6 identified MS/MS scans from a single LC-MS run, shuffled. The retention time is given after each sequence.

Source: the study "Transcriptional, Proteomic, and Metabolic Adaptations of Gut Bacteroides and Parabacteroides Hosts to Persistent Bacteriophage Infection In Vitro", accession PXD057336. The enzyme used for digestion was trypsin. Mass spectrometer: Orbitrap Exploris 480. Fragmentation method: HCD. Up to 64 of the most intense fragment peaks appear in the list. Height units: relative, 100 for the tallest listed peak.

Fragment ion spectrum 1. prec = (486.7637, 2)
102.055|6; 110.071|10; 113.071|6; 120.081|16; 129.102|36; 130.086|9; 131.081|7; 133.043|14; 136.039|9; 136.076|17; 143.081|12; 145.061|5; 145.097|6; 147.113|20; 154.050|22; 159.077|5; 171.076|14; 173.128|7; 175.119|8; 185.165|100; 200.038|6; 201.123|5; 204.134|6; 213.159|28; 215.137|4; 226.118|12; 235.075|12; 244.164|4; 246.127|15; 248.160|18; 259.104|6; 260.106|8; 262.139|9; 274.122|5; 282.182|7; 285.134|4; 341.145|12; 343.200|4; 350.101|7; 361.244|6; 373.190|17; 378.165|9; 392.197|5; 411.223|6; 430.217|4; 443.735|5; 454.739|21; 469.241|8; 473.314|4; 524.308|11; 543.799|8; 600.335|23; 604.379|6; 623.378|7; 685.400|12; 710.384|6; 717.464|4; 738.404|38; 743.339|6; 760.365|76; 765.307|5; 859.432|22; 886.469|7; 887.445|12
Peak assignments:
y1-H2O	129.102
y1-NH3	130.086
immonium C(cam)	133.043
y1	147.113
a2	185.165
b2	213.159
y2	262.139
int PQD	341.145
b3	373.190
y7^2+	430.217
y4-H2O	469.241
y5	600.335
y6-NH3	743.339
y6	760.365
y7	859.432
Leading candidate: IVC[Carbamidomethyl]IPQDK 99%
Probable second peptide in the scan: SM[Oxidation]DVYITK (2+), giving b2 235.075, y2 248.160, b3 350.101, y3 361.244, y4 524.308, y5 623.378, y6 738.404
RT (min): 45.5

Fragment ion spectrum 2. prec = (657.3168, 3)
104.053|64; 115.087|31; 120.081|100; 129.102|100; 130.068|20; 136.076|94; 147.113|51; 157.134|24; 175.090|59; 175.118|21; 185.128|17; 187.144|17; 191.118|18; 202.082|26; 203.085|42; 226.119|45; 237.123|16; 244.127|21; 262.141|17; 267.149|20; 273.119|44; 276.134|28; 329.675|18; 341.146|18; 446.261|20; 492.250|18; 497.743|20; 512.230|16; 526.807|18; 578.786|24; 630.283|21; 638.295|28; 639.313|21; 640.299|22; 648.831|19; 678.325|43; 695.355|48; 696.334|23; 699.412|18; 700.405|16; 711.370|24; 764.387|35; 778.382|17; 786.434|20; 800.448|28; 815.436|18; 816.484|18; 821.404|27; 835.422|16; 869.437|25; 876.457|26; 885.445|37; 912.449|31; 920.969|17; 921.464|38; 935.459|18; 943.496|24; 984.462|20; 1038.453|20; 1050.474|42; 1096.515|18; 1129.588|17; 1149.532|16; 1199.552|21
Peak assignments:
immonium F	120.081
y1-H2O	129.102
immonium Y	136.076
y1	147.113
y2-H2O	244.127
y2	262.141
int TGN	273.119
y6^2+	329.675
int PQD	341.146
y4	446.261
y11^2+	638.295
b6-NH3	678.325
b6	695.355
y7	821.404
y9	1050.474
b10	1149.532
Leading candidate: KFFTGNPQDNYPDALDK 99%
Probable second peptide in the scan: MATIDKLTNDGTYSNLSK (3+), giving b2 203.085, y6 711.370, y8 869.437, y9 984.462, y11 1199.552
RT (min): 62.2

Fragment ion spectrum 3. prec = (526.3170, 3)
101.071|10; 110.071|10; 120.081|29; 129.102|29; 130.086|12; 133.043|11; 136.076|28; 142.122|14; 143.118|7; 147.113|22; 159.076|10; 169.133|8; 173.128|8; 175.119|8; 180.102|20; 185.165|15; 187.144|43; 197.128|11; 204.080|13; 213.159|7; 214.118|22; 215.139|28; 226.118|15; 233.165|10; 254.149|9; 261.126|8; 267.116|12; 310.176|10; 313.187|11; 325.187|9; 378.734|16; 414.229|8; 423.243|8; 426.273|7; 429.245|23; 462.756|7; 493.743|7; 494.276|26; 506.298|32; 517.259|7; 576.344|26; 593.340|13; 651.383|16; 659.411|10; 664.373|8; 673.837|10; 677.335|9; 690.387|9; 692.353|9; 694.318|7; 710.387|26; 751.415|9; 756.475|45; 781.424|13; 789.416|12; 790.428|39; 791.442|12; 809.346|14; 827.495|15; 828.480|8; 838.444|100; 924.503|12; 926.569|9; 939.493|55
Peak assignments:
immonium Q	101.071
y1-H2O	129.102
y1-NH3	130.086
y1	147.113
b2	214.118
b3	313.187
int PQV	325.187
y7^2+	378.734
b4	426.273
b5-NH3	506.298
y11^2+	576.344
b6	651.383
y6	659.411
y8	827.495
y9	926.569
Leading candidate: VNVLPQVAPPTVSKK 99%
Probable second peptide in the scan: ITGAGFPVYK (2+), giving b2 215.139, y2 310.176, y6 710.387, y7 781.424, y8 838.444, y9 939.493
RT (min): 59.7

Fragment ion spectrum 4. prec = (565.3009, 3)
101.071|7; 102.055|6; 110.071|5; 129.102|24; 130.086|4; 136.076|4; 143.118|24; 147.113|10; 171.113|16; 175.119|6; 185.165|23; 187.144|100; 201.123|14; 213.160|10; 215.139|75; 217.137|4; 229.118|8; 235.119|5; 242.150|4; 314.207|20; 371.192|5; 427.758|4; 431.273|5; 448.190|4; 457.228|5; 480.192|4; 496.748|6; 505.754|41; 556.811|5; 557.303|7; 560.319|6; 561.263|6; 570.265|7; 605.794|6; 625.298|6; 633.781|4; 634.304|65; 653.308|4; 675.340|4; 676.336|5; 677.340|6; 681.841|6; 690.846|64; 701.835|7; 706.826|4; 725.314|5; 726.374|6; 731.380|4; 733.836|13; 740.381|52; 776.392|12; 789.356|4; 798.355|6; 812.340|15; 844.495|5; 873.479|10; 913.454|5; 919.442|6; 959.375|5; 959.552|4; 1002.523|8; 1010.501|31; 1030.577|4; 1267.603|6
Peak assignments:
immonium Q	101.071
immonium E	102.055
immonium H	110.071
y1-H2O	129.102
y1-NH3	130.086
int IG-CO	143.118
y1	147.113
int IG	171.113
int LV-CO	185.165
a2	187.144
int LV	213.160
b2	215.139
int PH	235.119
int IGA	242.150
b3	314.207
int IGAE	371.192
y3	431.273
y7^2+	457.228
y8-H2O^2+	496.748
y8^2+	505.754
y4	560.319
y10^2+	605.794
y11-H2O^2+	625.298
y11^2+	634.304
y5	675.340
y12-H2O^2+	681.841
y12^2+	690.846
y13-H2O^2+	731.380
y13^2+	740.381
y6	776.392
y7	913.454
y8	1010.501
y11	1267.603
Leading candidate: TLVIGAEPHTDEQRK 99%
RT (min): 40.9

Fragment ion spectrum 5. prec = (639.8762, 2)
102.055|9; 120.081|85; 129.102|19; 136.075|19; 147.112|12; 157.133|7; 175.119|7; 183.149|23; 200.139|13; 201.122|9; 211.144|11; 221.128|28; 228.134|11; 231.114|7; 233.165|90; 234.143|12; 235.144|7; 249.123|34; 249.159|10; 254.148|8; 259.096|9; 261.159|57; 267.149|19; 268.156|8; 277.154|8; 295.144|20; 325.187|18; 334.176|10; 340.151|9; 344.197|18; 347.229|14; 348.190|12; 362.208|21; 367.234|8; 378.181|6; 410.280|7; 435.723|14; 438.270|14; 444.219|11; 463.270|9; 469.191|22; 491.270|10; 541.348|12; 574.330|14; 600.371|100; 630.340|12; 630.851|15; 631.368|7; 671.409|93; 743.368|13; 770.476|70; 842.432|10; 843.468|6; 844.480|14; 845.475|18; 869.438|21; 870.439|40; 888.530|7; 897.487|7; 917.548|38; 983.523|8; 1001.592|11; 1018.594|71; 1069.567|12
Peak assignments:
immonium F	120.081
y1-H2O	129.102
y1	147.112
int LS	201.122
int FT-CO	221.128
int FT-H2O	231.114
a2	233.165
y2	234.143
int FT	249.123
int PGV	254.148
b2	261.159
int VAPG	325.187
b3-H2O	344.197
y3	347.229
int TFV	348.190
b3	362.208
int PGVL	367.234
b4-H2O	491.270
y11-H2O^2+	574.330
y6	600.371
precursor-NH3^2+	631.368
y7	671.409
y8	770.476
y9	917.548
y10	1018.594
Leading candidate: LFTFVAPGVLSK 99%
RT (min): 94.6

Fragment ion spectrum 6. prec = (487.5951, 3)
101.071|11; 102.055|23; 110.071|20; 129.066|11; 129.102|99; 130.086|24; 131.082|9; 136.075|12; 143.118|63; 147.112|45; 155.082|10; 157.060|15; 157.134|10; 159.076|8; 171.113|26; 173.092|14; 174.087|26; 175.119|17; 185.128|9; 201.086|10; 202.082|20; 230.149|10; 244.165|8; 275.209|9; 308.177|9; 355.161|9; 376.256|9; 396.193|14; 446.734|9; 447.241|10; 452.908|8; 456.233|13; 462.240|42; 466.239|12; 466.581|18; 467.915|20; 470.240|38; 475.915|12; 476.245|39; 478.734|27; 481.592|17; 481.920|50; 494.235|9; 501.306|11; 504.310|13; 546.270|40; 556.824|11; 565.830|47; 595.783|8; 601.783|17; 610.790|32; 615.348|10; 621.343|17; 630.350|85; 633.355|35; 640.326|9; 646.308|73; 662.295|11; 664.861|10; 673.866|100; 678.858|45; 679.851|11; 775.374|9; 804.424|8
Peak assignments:
immonium Q	101.071
immonium E	102.055
y1-H2O	129.102
y1-NH3	130.086
y1	147.112
a2	174.087
b2	202.082
y2	275.209
y5-H2O^2+	308.177
y3	376.256
precursor-H2O^3+	481.592
precursor-NH3^3+	481.920
y8^2+	501.306
y4	504.310
y9-H2O^2+	556.824
y9^2+	565.830
y5-H2O	615.348
y10-H2O^2+	621.343
y10^2+	630.350
y5	633.355
y11-H2O^2+	664.861
y11^2+	673.866
Leading candidate: NSEERLVEQTKK 99%
RT (min): 34.6